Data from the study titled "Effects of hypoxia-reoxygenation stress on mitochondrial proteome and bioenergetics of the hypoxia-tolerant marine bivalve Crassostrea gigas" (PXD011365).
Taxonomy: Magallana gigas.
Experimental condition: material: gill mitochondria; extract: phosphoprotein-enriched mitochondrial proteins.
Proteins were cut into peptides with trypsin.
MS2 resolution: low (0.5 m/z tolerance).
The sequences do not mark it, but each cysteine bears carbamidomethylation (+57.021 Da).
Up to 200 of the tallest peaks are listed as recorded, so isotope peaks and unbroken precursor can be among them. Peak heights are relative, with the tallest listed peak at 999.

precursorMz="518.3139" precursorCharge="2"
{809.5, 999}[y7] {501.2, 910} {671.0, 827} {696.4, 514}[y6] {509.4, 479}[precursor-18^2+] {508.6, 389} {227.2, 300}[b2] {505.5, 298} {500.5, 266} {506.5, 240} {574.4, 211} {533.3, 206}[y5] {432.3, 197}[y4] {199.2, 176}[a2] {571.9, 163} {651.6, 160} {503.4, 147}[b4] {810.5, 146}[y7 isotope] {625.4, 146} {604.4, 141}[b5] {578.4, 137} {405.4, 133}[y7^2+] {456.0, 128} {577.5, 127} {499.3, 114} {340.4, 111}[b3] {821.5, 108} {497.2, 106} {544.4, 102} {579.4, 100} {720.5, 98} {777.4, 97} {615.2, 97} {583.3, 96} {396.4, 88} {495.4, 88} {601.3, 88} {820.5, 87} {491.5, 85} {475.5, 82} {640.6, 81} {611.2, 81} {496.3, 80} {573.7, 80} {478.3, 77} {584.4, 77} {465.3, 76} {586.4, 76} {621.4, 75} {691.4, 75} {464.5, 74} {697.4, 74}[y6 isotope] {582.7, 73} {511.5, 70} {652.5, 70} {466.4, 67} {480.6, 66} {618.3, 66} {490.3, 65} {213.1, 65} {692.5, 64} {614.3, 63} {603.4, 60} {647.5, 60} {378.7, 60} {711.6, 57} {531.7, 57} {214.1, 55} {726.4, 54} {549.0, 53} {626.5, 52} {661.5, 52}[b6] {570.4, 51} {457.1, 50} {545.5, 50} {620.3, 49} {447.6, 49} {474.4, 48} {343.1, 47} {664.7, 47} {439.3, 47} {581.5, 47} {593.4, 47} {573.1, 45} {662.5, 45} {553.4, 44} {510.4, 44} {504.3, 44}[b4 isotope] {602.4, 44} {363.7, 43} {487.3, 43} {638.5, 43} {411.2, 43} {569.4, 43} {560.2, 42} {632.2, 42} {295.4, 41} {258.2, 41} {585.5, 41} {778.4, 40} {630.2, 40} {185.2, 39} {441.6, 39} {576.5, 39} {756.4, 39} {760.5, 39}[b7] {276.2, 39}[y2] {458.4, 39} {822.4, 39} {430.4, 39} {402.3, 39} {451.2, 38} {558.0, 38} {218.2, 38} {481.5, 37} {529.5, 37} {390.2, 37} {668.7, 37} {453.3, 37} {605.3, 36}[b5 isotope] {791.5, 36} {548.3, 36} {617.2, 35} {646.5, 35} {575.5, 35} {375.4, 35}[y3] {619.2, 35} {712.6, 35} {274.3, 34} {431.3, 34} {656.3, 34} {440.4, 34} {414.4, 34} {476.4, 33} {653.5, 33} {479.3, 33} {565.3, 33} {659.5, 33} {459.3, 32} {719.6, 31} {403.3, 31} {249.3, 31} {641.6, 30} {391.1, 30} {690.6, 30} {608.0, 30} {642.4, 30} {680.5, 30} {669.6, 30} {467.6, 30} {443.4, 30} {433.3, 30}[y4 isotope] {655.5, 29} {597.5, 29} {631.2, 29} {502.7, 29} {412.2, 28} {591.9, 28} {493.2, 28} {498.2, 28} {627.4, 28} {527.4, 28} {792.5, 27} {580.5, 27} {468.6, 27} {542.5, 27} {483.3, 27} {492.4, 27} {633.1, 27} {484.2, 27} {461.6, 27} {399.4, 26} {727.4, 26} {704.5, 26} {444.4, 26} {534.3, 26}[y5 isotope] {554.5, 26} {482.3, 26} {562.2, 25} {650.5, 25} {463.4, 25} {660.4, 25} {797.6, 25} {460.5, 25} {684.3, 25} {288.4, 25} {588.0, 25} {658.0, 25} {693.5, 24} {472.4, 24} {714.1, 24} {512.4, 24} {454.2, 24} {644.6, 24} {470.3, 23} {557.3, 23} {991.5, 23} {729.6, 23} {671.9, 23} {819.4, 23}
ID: LLIYTGVTR
Confidence: 0.99
Modifications: none; Formula: C48H82N12O13; Precursor error: +0.8 ppm; Matched intensity: 25%; Bonds covered: 6 of 8; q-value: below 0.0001; Neutral mass: 1034.613 Da